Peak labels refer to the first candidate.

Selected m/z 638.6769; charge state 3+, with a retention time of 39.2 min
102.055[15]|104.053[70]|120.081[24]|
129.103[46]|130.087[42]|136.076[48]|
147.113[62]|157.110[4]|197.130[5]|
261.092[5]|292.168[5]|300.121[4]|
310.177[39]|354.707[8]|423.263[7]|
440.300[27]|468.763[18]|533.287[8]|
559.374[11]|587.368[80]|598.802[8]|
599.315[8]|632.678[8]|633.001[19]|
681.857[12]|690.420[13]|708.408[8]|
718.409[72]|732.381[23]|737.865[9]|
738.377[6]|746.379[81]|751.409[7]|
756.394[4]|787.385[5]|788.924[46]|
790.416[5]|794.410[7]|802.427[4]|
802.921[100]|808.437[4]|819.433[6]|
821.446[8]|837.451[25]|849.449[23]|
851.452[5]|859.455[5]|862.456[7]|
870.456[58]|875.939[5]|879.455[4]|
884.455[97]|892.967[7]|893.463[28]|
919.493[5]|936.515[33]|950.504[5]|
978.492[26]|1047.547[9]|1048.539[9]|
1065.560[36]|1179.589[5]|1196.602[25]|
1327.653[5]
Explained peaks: 147.113 (y1+ +K), 310.177 (y2+ +Y), 423.263 (y3+ +L), 708.408 (y5+ +RE), 354.707 (y5++), 837.451 (y6+ +E), 936.515 (y7+ +V), 468.763 (y7++), 1065.560 (y8+ +E), 533.287 (y8++), 1196.602 (y9+ +M), 598.802 (y9++), 1327.653 (y10+ +M), 737.865 (y11++ +F), 879.455 (y14++ +VLA), 440.300 (b4+), 587.368 (b5+ +F), 718.409 (b6+ +M), 849.449 (b7+ +M), 978.492 (b8+ +E), 681.857 (b11++ +VER), 746.379 (b12++ +E), 802.921 (b13++ +L), 884.455 (b14++ +Y), 129.103 (y1-H2O+), 130.087 (y1-NH3+), 292.168 (y2-H2O+), 819.433 (y6-H2O+), 919.493 (y7-NH3+), 1047.547 (y8-H2O+), 1048.539 (y8-NH3+), 870.456 (y14-H2O++), 794.410 (b13-NH3++), 875.939 (b14-NH3++), 559.374 (a5+), 690.420 (a6+), 950.504 (a8+), 633.001 (prec-NH3+++), 261.092 (ME internal), 102.055 (imm(E)), 104.053 (imm(M)), 120.081 (imm(F)), 136.076 (imm(Y))
Match: RVLAFMMEVERELYK
Probability correct: 99%
Mass error: +9.7 ppm
Intensity explained: 86%
Cleavages seen: 12 of 14
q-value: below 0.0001
Protein match: Glutamine synthetase, type III (glnN, Q72CM5)
Protein positions: 270-284
Stretches of unproven order: V2-A4

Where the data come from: The study's record names Nitratidesulfovibrio vulgaris str. Hildenborough and Methanococcus maripaludis S2. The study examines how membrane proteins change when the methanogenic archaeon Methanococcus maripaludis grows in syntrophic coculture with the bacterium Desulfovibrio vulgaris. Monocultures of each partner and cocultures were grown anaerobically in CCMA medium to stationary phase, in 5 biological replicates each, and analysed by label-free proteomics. Sample conditions: material: whole cells; medium: CCMA medium, anaerobic, 37 °C; time: stationary phase. Digestion: trypsin. MS instrument: Orbitrap Exploris 480 | fragmentation: HCD.